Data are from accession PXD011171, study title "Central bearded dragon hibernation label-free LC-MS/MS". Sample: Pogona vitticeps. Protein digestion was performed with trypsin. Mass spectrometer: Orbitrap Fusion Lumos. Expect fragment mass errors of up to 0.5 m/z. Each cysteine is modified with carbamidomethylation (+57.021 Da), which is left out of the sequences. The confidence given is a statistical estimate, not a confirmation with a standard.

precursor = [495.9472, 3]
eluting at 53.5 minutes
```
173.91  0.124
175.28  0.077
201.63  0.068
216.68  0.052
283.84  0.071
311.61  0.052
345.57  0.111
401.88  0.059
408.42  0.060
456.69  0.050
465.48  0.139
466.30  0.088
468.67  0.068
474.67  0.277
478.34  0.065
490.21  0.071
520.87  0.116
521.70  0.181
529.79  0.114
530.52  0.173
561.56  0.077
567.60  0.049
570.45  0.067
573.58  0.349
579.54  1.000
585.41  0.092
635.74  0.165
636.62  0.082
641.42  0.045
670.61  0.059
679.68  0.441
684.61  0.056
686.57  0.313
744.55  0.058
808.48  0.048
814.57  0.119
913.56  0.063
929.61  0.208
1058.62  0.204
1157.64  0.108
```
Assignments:
y1+ 175.28
y3+ 345.57
y8++ 465.48
y4+ 474.67
precursor-H2O+++ 490.21
y9-H2O++ 520.87
y9++ 529.79
y10-H2O++ 570.45
y5+ 573.58
y10++ 579.54
y11++ 635.74
y12-H2O++ 670.61
y12++ 679.68
y6+ 686.57
y7+ 814.57
b9+ 913.56
y8+ 929.61
y9+ 1058.62
y10+ 1157.64
Leading candidate: GASIVEDKLVEGLR (confidence 99%)
Mods: none; Chemical formula: C64H112N18O22; Intensity explained: 71%; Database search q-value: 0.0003; Species: Pogona vitticeps; Measured neutral mass: 1484.820 Da; Order taken from the database: G1-A2, G12-L13